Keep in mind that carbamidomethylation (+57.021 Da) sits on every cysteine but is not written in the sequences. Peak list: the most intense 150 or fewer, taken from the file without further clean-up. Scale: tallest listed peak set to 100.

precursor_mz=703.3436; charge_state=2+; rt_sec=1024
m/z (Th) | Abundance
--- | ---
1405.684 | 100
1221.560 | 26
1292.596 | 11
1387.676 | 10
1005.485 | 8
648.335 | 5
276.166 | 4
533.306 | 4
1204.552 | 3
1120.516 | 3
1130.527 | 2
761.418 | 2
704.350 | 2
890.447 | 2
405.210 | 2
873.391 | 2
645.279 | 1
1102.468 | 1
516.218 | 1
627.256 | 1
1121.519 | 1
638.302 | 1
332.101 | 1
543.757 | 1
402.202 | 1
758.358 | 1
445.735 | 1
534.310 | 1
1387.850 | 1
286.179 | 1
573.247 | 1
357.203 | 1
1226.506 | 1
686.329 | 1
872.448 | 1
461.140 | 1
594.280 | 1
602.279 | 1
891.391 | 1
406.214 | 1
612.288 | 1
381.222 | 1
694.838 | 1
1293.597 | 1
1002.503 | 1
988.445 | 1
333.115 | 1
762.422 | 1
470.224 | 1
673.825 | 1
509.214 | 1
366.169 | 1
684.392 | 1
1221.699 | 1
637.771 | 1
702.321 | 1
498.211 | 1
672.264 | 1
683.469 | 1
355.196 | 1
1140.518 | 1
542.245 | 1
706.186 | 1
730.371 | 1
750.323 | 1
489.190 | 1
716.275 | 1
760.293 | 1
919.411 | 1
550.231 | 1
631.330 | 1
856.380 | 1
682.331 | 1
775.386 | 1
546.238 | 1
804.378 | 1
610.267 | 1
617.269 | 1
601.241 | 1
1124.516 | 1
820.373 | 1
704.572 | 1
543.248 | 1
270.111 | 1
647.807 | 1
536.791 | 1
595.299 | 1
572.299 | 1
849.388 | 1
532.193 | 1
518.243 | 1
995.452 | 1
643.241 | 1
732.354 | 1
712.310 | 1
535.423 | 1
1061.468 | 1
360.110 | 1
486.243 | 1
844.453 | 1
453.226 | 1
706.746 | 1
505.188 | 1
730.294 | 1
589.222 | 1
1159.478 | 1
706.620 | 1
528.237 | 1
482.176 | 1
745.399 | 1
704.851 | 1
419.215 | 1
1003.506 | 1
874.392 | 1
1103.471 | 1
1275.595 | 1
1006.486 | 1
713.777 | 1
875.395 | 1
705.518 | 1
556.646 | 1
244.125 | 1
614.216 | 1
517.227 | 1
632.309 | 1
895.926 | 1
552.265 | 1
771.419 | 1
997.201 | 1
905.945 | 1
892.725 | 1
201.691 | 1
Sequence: LATDDELDKETR (99%)
Formula: C57H96N16O25; Share of listed intensity explained: 81%; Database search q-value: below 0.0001; Observed mass: 1404.673 Da
Annotated peaks:
1405.684,parent
1221.560,y10
1292.596,y11
1005.485,y8
648.335,y5
276.166,y2
533.306,y4
1204.552,y10-NH3
1120.516,y9
1130.527,b10
761.418,y6
890.447,y7
405.210,y3
873.391,b8
645.279,b6
627.256,b6-H2O
1121.519,y9 isotope
638.302,y11-NH3++
758.358,b7
445.735,y7++
534.310,y4 isotope
286.179,b3
872.448,y7-H2O
602.279,y10-H2O++
406.214,y3 isotope
694.838,parent-NH3++
1293.597,y11 isotope
988.445,y8-NH3
762.422,y6 isotope
874.392,b8 isotope
1275.595,y11-NH3
1006.486,y8 isotope
875.395,b8 2nd isotope

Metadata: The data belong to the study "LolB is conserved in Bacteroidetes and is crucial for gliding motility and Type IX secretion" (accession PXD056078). This one is from Flavobacterium johnsoniae. Outer membrane fractions of Flavobacterium johnsoniae wild type and lolA1 or lolB1 deletion strains grown in rich CYE medium were compared by label-free proteomics. The aim was to see which outer membrane proteins and lipoproteins, especially gliding and Type IX secretion components, depend on LolA1 and LolB1. Proteolysis was carried out with trypsin. Acquisition instrument: timsTOF Pro.